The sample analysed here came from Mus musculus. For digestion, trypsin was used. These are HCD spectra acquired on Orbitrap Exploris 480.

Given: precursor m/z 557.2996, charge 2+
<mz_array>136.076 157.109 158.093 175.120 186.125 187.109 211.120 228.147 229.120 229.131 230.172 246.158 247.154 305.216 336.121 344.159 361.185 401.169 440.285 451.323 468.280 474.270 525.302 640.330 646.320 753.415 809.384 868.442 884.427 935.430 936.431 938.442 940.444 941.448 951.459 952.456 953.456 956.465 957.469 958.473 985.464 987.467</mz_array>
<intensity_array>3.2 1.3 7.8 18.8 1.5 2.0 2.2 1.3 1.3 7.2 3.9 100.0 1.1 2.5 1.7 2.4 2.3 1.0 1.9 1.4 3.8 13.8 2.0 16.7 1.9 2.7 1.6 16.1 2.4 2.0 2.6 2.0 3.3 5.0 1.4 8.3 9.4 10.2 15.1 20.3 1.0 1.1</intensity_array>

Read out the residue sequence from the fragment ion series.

With m/z 557.2996 and charge 2+, the precursor has a neutral mass of 1112.585 Da.

y series, C-terminal end first, starting from the mass of water plus a proton (19.018):
y1 175.120: +156.102 = R
y2 246.158: +71.038 = A
y3 361.185: +115.027 = D
y4 474.270: +113.085 = L/I
y6 646.320: +172.050 = perhaps D + G (order unknown)
MH+ exceeds the last y ion by 467.27, corresponding to Y with the terminal +304.21

Reading from the N-terminal end, the b series starts at a proton (1.007):
b1 468.280: +467.273 = Y with the terminal +304.21
b2 525.302: +57.022 = G
b3 640.330: +115.028 = D
b4 753.415: +113.085 = L/I
b5 868.442: +115.027 = D
From the final b ion to the whole peptide (MH+ minus water): 227.14 = perhaps A + R, or L/I + N, or Q + V (order unknown)

The peptide matched here is (tmtpro)-YGDLDAR; its mass is calculated as 1112.579 Da. The masses do not tell L from I, so that choice is not read from the ladders.

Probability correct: 0.99
Ions assigned:
136.08: imm Y
157.11: y1-H2O
158.09: y1-NH3
175.12: y1
228.15: y2-H2O
229.12: DL internal
229.13: y2-NH3
246.16: y2
305.22: intact tag
344.16: y3-NH3
361.19: y3
401.17: GDLD internal
440.29: a1
468.28: b1
474.27: y4
525.30: b2
640.33: b3
646.32: y6
753.42: b4
868.44: b5